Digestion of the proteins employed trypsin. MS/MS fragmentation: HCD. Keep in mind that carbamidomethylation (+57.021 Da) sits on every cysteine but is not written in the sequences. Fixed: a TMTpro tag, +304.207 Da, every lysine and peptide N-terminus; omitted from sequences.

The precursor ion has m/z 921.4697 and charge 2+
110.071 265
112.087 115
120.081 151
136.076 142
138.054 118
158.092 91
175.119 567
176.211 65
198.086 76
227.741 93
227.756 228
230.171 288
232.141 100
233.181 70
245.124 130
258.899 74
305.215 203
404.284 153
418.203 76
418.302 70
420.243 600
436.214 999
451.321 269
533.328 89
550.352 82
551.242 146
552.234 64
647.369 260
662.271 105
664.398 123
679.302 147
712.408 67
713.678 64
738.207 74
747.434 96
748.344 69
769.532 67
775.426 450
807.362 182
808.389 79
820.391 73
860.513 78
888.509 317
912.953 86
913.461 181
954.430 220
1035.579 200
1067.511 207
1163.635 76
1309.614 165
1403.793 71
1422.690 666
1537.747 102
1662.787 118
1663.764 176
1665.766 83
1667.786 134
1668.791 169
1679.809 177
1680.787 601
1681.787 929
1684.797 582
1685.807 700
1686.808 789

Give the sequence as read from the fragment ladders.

Neutral mass 1840.925 Da (precursor m/z 921.4697, 2+).

Reading the y ions from the C-terminus, with water plus a proton (19.018) as the start:
y1 175.119: +156.101 = R
y(n) 436.214: +261.095 = possibly C(+57.02) + T, or F + N, or M(+15.99) + N (order not shown)
y(n) 551.242: +115.028 = D
y(n) 679.302: +128.060 = Q
y(n) 807.362: +128.060 = Q
y(n) 954.430: +147.068 = F
y(n) 1067.511: +113.081 = L/I
y(n) 1309.614: +242.103 = possibly N + Q (order not shown)
y(n) 1422.690: +113.076 = L/I
How far from the last y ion to MH+? 419.24 = D with the terminal +304.21

We read the b series from the N-terminus, starting from a proton (1.007):
b1 420.243: +419.236 = D with the terminal +304.21
b2 533.328: +113.085 = L/I
b3 647.369: +114.041 = N
b4 775.426: +128.057 = Q
b5 888.509: +113.083 = L/I
b6 1035.579: +147.070 = F
b7 1163.635: +128.056 = Q

These singly charged ions give only part of the sequence: DLNQLFQQD<gap 261.095>R. L = Leu or Ile.

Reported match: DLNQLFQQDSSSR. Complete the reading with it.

- SSS: calculated 261.096, observed 261.095
Total: 1840.924 Da calculated, 1840.925 Da from the precursor.

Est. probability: 99%
Peak assignments: 112.087 (Imm-R-17), 120.081 (Imm-F), 158.092 (y1-17), 175.119 (y1), 245.124 (y2-17), 305.215 (intact tag), 418.203 (y4-18), 420.243 (b1), 436.214 (y4), 533.328 (b2), 551.242 (y5), 647.369 (b3), 662.271 (y6-17), 679.302 (y6), 747.434 (a4), 775.426 (b4), 807.362 (y7), 860.513 (a5), 888.509 (b5), 912.953 (prec-17^2), 913.461 (prec-17^2 isotope), 954.430 (y8), 1035.579 (b6), 1067.511 (y9), 1163.635 (b7), 1309.614 (y11), 1422.690 (y12)